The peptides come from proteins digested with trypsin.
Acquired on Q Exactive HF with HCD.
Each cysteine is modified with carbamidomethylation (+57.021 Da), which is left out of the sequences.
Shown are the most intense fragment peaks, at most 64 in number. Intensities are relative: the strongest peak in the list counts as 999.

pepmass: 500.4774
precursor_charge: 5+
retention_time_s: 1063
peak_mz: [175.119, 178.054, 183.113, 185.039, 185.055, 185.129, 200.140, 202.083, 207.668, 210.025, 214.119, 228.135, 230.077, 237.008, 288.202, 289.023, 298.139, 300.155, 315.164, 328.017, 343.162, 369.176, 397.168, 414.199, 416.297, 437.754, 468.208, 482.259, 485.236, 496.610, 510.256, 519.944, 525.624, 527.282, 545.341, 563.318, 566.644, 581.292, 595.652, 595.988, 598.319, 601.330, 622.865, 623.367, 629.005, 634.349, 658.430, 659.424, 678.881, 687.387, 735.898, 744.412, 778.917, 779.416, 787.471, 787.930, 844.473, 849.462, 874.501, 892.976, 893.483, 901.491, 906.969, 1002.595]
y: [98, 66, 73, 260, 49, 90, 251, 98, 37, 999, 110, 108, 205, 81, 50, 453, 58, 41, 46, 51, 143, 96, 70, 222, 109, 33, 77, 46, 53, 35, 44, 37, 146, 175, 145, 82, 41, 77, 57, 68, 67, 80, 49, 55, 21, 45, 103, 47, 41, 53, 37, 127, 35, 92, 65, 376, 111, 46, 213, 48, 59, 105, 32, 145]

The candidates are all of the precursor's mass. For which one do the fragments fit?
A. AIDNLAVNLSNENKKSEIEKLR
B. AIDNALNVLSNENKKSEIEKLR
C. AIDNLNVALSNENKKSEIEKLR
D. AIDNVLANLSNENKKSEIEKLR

Candidate A. Looking at matched b and y ions, we get 25 for A, 23 for B, 21 for C and 22 for D.

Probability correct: 99%
Ion assignments:
175.119  y1 +R
288.202  y2 +L
416.297  y3 +K
545.341  y4 +E
658.430  y5 +I
787.471  y6 +E
874.501  y7 +S
437.754  y7^2
1002.595  y8 +K
622.865  y10^2 +NK
687.387  y11^2 +E
744.412  y12^2 +N
496.610  y12^3
787.930  y13^2 +S
525.624  y13^3
844.473  y14^2 +L
563.318  y14^3
901.491  y15^2 +N
601.330  y15^3
634.349  y16^3 +V
185.129  b2 +AI
300.155  b3 +D
414.199  b4 +N
527.282  b5 +L
598.319  b6 +A
200.140  y3-NH3^2
678.881  y11-NH3^2
735.898  y12-NH3^2
778.917  y13-H2O^2
779.416  y13-NH3^2
892.976  y15-NH3^2
397.168  b4-NH3
510.256  b5-NH3
581.292  b6-NH3
202.083  internal SN
214.119  internal VN
228.135  internal NL
230.077  internal DN
315.164  internal NLS
343.162  internal IDN
623.367  y10^2 isotope
893.483  y15-NH3^2 isotope